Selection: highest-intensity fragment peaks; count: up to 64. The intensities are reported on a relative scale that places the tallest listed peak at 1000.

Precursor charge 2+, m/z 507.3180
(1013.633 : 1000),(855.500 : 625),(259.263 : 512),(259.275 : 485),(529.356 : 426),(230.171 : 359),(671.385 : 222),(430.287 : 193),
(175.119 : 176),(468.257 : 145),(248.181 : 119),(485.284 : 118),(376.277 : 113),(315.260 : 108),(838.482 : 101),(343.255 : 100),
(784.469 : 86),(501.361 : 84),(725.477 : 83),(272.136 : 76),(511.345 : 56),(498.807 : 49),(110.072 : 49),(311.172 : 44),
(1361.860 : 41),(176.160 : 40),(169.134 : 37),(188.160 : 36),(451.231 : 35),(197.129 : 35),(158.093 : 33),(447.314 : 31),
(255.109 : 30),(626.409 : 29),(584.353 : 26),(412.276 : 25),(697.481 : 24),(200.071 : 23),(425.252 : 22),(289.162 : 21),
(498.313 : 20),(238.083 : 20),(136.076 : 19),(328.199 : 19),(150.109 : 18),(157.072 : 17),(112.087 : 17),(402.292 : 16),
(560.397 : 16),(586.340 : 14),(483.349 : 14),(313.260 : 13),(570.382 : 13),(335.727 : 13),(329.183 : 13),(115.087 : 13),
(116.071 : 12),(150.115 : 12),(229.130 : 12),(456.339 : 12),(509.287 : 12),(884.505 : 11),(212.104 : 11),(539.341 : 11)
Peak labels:
Imm-R-17 112.087
y1-17 158.093
y1 175.119
cleaved tag 230.171
y2-17 272.136
y2 289.162
internal-PVN 311.172
a1 315.260
b1 343.255
a2 402.292
b2-18 412.276
b2 430.287
y4-17 468.257
y4 485.284
p-18(2+) 498.313
p-17(2+) 498.807
a3 501.361
b3-18 511.345
b3 529.356
y5 584.353
b4 626.409
y6 671.385
a5 697.481
b5 725.477
p 1013.633
First choice: (+229.16)-ISVPVNR (99%)
Mods: a TMT 6/10/11-plex tag on the N-terminus | Molecular formula: C42[13C]4H81N12[15N]O12 | Calculated monoisotopic mass: 1012.6232 Da | Precursor error: -1.7 ppm | Intensity explained: 56% | Backbone bonds with an ion: 6 of 6 | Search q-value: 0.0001 | Source protein: tRNA uridine(34) hydroxylase (trhO, O31457) | Location: 232-238 | Protein's organism: Bacillus subtilis | Measured neutral mass: 1012.621 Da

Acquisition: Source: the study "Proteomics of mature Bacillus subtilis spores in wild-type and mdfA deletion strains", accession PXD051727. The sample was prepared from Bacillus subtilis PY79. The sample: strain: PY79; material: mature spores; extract: high pH reversed-phase peptide fraction; fraction: 6. Digestion was done with trypsin. Acquisition instrument: Orbitrap Fusion.